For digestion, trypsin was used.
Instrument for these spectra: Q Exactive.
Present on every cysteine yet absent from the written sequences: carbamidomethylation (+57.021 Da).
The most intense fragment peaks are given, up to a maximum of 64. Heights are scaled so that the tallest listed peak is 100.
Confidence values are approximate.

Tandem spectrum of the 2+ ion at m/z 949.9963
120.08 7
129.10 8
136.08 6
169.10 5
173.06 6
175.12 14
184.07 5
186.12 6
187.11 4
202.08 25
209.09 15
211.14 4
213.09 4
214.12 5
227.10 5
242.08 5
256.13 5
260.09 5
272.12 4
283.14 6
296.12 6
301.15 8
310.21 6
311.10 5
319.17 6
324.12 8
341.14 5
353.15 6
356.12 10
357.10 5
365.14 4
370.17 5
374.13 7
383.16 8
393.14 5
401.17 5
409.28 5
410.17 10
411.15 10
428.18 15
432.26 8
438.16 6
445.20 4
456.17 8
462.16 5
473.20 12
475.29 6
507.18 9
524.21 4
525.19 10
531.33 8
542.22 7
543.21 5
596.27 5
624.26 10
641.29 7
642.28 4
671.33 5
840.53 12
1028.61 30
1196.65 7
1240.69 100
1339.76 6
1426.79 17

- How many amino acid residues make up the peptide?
  It has 19 residues.

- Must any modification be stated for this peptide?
  No.

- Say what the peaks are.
  169.10 (int VS-18), 173.06 (b2), 175.12 (y1), 184.07 (int SN-18), 186.12 (int NV-28), 187.11 (int VS), 202.08 (int SN), 211.14 (int PL), 213.09 (int PD), 214.12 (int NV), 242.08 (b3-18), 260.09 (b3), 283.14 (int SNV-18), 301.15 (int SNV), 310.21 (int PLV), 319.17 (y3), 356.12 (b4-18), 357.10 (b4-17), 374.13 (b4), 401.17 (int PDST), 409.28 (int PLVV), 432.26 (y4), 445.20 (a5), 456.17 (b5-17), 473.20 (b5), 531.33 (y5), 542.22 (b6-18), 543.21 (b6-17), 641.29 (b7-18), 642.28 (b7-17), 840.53 (y8), 1028.61 (y10), 1240.69 (y12), 1339.76 (y13), 1426.79 (y14)

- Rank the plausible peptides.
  {"GDSNVSVPDSTPLVVLSGR": 0.99}

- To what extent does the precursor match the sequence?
  Compared with the calculated m/z (949.9945), the error amounts to +1.9 ppm.

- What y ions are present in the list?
  y1, y3, y4, y5, y8, y10, y12, y13 and y14.